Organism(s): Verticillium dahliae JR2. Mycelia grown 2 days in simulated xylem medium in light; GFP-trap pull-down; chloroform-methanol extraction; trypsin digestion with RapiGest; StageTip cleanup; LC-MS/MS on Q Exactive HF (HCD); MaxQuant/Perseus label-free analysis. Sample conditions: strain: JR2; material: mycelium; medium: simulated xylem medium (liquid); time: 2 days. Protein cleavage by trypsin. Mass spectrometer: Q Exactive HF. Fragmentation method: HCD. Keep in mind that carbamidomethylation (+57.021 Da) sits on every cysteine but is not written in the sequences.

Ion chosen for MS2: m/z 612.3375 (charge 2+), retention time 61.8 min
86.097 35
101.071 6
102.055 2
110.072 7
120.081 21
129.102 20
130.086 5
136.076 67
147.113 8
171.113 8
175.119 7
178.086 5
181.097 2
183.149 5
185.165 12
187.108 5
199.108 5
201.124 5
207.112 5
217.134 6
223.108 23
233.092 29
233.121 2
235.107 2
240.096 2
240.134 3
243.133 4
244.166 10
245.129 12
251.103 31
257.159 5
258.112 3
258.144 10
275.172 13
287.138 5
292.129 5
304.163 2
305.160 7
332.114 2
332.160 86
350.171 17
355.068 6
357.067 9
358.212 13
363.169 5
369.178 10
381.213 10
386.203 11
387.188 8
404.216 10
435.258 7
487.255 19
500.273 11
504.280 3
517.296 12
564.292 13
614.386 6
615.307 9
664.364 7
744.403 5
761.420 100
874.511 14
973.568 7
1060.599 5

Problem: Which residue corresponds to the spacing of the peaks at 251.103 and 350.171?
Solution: Observed difference: 99.068. Matching residue: valine (V). Residue mass: 99.068.

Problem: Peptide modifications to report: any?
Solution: No, nothing to report.

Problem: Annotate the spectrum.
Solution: 761.420 = y6, 332.160 = b3-H2O, 136.076 = Imm-Y, 86.097 = Imm-L/I, 251.103 = b2, 233.092 = b2-H2O, 223.108 = a2, 120.081 = Imm-F, 129.102 = y1-H2O, 487.255 = int(PFLE), 350.171 = b3, 874.511 = y7, 358.212 = int(IPF), 275.172 = y2, 245.129 = int(PF), 517.296 = y4, 500.273 = y4-NH3, 386.203 = y3-H2O, 258.144 = y2-NH3, 381.213 = y6^2, 404.216 = y3, 387.188 = y3-NH3, 147.113 = y1, 973.568 = y8, 664.364 = y5, 217.134 = int(PF-CO), 101.071 = Imm-Q, 257.159 = y2-H2O, 187.108 = int(SV), 1060.599 = y9, 744.403 = y6-NH3, 130.086 = y1-NH3, 243.133 = int(LE), 102.055 = Imm-E

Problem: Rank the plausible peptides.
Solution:
  YSVIPFLEQK	99%